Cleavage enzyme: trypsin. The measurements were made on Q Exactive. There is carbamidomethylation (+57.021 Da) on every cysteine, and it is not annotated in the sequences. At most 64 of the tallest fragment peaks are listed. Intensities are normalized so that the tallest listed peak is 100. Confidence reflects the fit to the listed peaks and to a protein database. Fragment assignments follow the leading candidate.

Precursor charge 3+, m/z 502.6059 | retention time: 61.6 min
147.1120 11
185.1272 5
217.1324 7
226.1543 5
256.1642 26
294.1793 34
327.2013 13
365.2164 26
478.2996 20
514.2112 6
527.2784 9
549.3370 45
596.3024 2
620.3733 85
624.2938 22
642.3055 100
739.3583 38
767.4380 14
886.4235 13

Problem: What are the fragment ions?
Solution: 147.1120 y1+; 294.1793 y2+; 365.2164 y3+; 478.2996 y4+; 549.3370 y5+; 620.3733 y6+; 767.4380 y7+; 226.1543 b2+; 527.2784 b5+; 642.3055 b6+; 739.3583 b7+; 886.4235 b8+; 624.2938 b6-H2O+; 185.1272 int. AL; 256.1642 int. AAL; 327.2013 int. AALA; 514.2112 int. PSVDD

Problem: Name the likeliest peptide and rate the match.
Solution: KPSVDDPFAALAFK
Reliability: 99%

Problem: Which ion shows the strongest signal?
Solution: The peak at m/z 642.3055 belongs to b6+, i.e. the first 6 residues (KPSVDD), charge 1+.

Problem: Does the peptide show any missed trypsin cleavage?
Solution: It has none.

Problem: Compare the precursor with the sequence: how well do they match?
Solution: The calculated m/z is 502.6048, so the error is +2.2 ppm.

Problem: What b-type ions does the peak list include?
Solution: b2, b5, b6, b7 and b8.